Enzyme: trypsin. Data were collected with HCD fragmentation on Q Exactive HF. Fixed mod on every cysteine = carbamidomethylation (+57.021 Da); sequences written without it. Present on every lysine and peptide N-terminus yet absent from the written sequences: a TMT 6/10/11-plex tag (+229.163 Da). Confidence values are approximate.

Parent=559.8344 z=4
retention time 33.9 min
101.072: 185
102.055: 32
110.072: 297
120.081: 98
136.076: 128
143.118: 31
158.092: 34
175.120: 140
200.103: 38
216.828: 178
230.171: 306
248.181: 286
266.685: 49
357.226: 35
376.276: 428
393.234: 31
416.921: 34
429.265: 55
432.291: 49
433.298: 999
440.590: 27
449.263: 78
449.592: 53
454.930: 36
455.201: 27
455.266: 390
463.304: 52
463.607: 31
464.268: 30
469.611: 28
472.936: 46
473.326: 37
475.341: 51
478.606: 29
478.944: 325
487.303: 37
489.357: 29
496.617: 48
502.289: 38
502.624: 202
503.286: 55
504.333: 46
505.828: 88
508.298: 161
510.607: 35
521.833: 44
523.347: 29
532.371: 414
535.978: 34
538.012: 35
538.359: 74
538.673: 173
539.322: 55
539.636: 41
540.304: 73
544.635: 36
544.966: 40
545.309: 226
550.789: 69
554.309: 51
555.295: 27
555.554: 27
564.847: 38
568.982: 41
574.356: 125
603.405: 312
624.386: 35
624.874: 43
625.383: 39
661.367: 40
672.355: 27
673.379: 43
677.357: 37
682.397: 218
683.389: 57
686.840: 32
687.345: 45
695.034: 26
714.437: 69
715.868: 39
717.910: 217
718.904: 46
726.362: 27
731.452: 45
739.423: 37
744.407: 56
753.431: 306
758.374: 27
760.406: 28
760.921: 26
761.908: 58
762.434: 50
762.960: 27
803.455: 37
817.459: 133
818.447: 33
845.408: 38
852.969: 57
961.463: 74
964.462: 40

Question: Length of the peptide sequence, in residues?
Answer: It contains 14 residues.

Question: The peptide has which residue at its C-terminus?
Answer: K, that is, lysine.

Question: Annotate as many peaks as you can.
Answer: 376.276 -> y1 +K | 433.298 -> y2 +G | 532.371 -> y3 +V | 266.685 -> y3^2+ | 603.405 -> y4 +A | 731.452 -> y5 +Q | 545.309 -> y9^2+ | 432.291 -> b3^2+ +KLY | 505.828 -> b4^2+ +F | 574.356 -> b5^2+ +H | 624.874 -> b6^2+ +T | 416.921 -> b6^3+ | 682.397 -> b7^2+ +D | 455.266 -> b7^3+ | 717.910 -> b8^2+ +A | 478.944 -> b8^3+ | 753.431 -> b9^2+ +A | 502.624 -> b9^3+ | 817.459 -> b10^2+ +Q | 852.969 -> b11^2+ +A | 568.982 -> b11^3+ | 714.437 -> y5-17 | 393.234 -> y6-17^2+ | 673.379 -> b7-18^2+ | 200.103 -> int. AQ | 101.072 -> immonium Q | 110.072 -> immonium H | 120.081 -> immonium F | 136.076 -> immonium Y | 230.171 -> cleaved tag

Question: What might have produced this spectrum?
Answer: KLYFHTDAAQAVGK
Confidence: near certain, 99%

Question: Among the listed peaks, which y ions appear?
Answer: y1, y2, y3, y4, y5 and y9.

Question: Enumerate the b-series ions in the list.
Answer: b3, b4, b5, b6, b7, b8, b9, b10 and b11.